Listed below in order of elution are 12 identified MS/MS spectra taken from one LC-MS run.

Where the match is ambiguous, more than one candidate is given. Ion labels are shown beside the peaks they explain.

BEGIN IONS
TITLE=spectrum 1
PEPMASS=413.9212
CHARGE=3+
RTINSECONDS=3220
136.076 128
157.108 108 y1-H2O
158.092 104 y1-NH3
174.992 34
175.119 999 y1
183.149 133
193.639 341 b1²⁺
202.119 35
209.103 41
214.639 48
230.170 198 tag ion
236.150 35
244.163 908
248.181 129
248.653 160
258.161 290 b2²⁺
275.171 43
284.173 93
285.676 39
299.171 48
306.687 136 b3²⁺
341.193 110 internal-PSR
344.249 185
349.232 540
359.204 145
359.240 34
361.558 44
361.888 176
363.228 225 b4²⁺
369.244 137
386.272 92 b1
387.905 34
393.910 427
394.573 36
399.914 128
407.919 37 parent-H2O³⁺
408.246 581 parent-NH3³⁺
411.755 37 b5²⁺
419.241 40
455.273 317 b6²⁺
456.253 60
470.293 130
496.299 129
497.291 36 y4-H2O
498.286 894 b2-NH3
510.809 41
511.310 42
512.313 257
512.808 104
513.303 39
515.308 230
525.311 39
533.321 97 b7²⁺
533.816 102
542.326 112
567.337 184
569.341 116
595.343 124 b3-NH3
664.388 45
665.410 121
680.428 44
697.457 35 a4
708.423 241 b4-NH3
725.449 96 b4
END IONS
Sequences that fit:
1. (tmt)-REPLPSRR (prob. 0.99)
Formula: C50[13C]4H95N18[15N]O14
Calculated monoisotopic mass: 1238.7410 Da
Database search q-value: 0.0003

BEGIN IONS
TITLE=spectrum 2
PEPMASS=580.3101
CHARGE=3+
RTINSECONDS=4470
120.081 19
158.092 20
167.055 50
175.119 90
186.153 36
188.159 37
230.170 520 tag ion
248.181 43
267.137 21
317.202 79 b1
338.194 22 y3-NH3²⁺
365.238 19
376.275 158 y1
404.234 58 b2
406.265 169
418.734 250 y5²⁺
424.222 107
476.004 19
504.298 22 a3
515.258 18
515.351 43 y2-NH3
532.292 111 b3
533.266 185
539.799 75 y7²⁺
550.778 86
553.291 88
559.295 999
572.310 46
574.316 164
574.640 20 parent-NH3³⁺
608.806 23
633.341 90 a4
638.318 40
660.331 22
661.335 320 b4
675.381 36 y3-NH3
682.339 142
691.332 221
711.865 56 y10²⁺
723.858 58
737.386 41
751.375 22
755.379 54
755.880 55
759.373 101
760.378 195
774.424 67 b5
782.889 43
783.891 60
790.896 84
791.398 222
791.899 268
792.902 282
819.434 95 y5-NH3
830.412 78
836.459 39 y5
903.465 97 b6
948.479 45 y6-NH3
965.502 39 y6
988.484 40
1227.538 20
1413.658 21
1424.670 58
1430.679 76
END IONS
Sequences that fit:
1. (tmt)-SSQELEGSC(cam)RK(tmt) (prob. 0.99)
Formula: C65[13C]8H125N19[15N]2O25S
Calculated monoisotopic mass: 1737.9085 Da
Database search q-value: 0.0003

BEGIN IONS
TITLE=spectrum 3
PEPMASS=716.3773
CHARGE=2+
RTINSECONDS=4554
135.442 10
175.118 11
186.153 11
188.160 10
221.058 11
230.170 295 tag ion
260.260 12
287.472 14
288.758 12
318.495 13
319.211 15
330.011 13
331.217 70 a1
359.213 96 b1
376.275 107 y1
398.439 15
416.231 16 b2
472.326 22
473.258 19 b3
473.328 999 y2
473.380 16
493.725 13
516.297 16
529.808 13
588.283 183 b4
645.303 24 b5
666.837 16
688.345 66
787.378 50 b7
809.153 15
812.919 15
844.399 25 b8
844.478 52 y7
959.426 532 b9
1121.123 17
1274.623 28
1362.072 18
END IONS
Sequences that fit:
1. (tmt)-EGGDGAAGDPK(tmt) (prob. 0.99)
Formula: C54[13C]8H100N14[15N]2O22
Calculated monoisotopic mass: 1430.7407 Da
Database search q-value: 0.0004

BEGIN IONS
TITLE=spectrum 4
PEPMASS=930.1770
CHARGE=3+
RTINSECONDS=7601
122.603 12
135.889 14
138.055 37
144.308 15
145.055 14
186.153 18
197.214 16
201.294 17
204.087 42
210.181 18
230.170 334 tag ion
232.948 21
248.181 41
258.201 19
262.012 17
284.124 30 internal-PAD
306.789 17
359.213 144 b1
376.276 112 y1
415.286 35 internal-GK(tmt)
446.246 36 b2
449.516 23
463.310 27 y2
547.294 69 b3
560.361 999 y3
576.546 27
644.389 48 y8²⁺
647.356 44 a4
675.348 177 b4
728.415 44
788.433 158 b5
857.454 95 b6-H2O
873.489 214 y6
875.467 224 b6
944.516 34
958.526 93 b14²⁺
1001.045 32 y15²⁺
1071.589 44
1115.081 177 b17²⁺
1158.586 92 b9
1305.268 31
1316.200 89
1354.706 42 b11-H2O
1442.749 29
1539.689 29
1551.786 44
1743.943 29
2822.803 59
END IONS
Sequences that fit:
1. (tmt)-ESTQLSPADLTEGK(tmt)PTDPSK(tmt) (prob. 0.99)
Formula: C112[13C]12H205N26[15N]3O42
Calculated monoisotopic mass: 2787.5111 Da
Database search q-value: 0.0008

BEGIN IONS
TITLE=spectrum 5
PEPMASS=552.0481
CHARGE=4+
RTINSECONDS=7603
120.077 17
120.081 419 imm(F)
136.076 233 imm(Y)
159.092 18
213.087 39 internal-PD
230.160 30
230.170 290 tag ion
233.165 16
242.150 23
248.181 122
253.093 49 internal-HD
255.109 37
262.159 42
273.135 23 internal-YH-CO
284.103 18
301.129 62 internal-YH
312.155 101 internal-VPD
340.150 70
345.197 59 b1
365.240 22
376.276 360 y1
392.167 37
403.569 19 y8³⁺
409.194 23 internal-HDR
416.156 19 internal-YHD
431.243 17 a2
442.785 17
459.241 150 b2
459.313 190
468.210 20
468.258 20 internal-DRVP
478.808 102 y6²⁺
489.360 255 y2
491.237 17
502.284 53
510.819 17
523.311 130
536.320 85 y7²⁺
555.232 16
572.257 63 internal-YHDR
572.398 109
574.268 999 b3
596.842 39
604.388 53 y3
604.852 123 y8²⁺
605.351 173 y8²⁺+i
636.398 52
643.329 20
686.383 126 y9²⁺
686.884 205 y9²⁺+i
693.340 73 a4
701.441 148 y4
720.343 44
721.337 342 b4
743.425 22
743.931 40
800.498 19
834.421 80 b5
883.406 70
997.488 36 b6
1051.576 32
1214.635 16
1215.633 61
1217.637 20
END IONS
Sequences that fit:
1. (tmt)-DNDFIYHDRVPDLK(tmt) (prob. 0.99)
Formula: C94[13C]8H155N23[15N]2O29
Calculated monoisotopic mass: 2204.1632 Da
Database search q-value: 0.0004

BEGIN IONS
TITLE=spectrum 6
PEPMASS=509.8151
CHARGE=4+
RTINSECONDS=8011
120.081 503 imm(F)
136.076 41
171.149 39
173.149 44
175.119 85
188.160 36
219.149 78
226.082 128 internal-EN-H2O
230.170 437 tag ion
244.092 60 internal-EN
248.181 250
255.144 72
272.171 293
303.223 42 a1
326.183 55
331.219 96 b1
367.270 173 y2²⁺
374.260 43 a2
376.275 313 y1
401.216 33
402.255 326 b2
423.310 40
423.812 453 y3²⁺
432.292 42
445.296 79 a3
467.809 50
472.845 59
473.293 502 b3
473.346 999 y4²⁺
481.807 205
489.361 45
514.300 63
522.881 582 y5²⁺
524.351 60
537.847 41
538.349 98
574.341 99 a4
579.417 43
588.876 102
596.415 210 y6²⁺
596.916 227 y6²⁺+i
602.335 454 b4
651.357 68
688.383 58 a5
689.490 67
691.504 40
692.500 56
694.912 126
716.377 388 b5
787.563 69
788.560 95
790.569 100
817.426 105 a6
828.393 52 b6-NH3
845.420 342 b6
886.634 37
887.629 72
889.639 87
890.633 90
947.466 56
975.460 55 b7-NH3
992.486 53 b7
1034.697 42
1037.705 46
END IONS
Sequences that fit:
1. (tmt)-TAAENEFVVLK(tmt)K(tmt) (prob. 0.99)
Formula: C85[13C]12H161N18[15N]3O25
Calculated monoisotopic mass: 2035.2286 Da
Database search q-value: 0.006

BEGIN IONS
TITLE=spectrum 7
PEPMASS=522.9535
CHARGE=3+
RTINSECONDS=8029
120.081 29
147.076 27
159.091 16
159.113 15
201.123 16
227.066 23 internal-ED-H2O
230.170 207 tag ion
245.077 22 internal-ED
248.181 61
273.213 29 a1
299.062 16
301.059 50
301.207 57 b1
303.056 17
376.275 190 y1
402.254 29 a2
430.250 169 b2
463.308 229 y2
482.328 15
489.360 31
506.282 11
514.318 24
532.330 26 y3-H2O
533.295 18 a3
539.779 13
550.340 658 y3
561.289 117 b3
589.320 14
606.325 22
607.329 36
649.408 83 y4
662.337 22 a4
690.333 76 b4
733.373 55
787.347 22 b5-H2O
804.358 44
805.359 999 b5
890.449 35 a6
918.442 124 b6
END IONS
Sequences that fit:
1. (tmt)-AEMEDLVSSK(tmt) (prob. 0.99)
Formula: C61[13C]8H117N13[15N]2O23S
Calculated monoisotopic mass: 1565.8377 Da
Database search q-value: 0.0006

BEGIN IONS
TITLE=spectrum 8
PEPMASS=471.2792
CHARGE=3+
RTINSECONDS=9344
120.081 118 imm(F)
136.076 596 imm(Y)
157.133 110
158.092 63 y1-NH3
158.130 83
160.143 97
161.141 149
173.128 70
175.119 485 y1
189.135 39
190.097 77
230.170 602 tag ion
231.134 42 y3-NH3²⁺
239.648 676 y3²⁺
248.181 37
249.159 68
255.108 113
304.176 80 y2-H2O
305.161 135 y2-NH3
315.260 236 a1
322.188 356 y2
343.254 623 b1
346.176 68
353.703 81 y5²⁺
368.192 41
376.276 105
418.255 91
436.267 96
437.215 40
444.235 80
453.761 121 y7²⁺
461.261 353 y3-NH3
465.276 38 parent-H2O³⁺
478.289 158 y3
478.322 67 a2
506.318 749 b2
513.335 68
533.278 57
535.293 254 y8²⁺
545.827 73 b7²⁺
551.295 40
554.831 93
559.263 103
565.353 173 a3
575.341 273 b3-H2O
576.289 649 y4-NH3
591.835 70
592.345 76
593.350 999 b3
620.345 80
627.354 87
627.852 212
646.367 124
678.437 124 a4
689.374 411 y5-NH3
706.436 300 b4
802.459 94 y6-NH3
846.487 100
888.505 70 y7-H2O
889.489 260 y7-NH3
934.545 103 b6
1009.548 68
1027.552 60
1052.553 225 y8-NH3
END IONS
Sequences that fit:
1. (tmt)-LYSLLDRFR (prob. 0.99)
Formula: C63[13C]4H107N16[15N]O16
Calculated monoisotopic mass: 1410.8186 Da
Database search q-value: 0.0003

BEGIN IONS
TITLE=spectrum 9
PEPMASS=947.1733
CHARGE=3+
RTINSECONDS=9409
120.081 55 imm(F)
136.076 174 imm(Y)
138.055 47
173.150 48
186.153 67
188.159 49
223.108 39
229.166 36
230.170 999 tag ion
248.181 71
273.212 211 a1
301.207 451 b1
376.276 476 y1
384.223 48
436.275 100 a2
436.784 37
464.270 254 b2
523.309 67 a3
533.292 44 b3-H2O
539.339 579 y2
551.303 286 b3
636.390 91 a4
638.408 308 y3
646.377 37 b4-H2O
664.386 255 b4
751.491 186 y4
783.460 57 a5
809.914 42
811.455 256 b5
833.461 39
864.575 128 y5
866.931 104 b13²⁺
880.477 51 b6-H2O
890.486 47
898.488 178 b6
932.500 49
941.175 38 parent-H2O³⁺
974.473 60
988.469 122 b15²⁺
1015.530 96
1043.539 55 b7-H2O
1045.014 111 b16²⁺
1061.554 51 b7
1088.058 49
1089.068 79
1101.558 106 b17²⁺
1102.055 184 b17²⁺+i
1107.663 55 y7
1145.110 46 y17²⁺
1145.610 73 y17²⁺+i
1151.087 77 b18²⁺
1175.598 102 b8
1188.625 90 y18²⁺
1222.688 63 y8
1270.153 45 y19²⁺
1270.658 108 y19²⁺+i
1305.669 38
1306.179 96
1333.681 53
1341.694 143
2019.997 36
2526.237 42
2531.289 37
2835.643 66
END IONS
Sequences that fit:
1. (tmt)-AYSLFSYNTQGRDNELLVYK(tmt) (prob. 0.99)
Formula: C124[13C]8H201N29[15N]2O38
Calculated monoisotopic mass: 2838.4958 Da
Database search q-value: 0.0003

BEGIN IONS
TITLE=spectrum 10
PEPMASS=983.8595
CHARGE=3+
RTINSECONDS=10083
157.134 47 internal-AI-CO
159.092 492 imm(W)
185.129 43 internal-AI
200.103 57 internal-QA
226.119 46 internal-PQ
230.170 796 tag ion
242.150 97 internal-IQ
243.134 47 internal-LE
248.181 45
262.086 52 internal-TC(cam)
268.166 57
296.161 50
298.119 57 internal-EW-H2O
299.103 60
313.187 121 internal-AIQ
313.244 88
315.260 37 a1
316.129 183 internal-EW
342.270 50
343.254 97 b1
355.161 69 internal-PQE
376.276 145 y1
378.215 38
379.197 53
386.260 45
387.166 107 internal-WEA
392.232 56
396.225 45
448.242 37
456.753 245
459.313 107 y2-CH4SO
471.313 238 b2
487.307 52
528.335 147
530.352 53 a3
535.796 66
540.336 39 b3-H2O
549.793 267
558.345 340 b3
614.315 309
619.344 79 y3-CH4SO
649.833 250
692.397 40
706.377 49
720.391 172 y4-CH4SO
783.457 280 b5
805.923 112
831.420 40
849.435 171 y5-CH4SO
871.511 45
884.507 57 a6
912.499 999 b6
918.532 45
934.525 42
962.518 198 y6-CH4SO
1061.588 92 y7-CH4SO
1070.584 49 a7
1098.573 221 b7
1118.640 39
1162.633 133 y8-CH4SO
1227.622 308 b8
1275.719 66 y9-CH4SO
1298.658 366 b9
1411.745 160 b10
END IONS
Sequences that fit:
1. (tmt)-IQSPQEWEAIQALTVLETC(cam)M(ox)K(tmt) (prob. 0.90)
Formula: C124[13C]8H215N29[15N]2O40S2
Calculated monoisotopic mass: 2948.5393 Da
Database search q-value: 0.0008

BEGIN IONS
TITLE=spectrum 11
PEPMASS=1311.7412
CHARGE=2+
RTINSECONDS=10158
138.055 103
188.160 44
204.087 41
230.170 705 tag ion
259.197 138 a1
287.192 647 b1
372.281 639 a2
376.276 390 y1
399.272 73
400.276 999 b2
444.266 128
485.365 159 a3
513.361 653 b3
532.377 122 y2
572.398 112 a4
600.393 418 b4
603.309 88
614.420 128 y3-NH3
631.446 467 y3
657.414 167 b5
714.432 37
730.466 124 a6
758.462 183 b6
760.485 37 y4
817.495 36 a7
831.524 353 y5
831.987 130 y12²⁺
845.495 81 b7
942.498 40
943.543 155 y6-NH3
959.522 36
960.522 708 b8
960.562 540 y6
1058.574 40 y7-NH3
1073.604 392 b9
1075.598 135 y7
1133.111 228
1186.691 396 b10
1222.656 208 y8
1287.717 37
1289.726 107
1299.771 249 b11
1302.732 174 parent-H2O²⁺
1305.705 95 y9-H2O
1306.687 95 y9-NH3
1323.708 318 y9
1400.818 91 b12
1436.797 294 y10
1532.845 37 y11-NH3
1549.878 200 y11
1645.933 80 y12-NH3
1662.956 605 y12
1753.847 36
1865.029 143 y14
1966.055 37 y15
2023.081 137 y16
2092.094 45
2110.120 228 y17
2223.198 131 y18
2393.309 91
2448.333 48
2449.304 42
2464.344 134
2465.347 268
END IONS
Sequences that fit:
1. (tmt)-GILSGTSDLLLTFDEAEVRK(tmt) (prob. 0.99)
Formula: C111[13C]8H198N26[15N]2O37
Calculated monoisotopic mass: 2621.4682 Da
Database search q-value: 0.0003

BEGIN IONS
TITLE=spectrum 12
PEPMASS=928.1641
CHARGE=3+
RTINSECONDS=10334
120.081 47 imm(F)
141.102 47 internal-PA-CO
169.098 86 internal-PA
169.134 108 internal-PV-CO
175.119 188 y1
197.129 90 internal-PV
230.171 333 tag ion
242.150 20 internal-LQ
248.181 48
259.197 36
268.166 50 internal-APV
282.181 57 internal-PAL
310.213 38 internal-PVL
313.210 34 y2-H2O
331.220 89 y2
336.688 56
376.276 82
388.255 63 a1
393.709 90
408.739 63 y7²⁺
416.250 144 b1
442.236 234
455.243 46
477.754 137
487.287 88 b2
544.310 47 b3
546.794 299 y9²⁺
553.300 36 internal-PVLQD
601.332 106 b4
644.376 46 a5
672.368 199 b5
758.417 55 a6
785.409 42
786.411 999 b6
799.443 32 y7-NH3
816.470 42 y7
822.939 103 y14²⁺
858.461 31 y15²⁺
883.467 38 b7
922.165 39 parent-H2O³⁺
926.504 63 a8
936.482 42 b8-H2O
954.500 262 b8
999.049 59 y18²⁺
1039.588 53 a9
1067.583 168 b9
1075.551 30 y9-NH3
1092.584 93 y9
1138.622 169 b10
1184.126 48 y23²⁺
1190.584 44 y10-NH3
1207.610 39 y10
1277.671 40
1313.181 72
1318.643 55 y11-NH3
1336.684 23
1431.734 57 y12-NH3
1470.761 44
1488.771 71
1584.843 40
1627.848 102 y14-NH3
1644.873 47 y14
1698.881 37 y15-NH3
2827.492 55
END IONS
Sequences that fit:
1. (tmt)-WAGGANPALAPVLQDFEATIAERR (prob. 0.99)
Formula: C122[13C]4H197N34[15N]O36
Calculated monoisotopic mass: 2781.4765 Da
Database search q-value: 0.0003

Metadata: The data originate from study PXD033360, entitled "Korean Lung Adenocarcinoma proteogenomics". The sample was sourced from Homo sapiens. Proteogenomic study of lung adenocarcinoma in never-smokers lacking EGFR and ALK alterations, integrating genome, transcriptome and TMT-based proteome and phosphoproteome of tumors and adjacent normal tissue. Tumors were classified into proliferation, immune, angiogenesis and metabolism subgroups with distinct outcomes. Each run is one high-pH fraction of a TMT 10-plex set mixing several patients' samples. The sample: material: lung tissue; clinical group: never-smoker lung adenocarcinoma without EGFR or ALK alteration; extract: tryptic peptides, high-pH reversed-phase fraction, global proteome; fraction: 5. For digestion, trypsin was used. Fragment spectra were generated by HCD and measured on Q Exactive.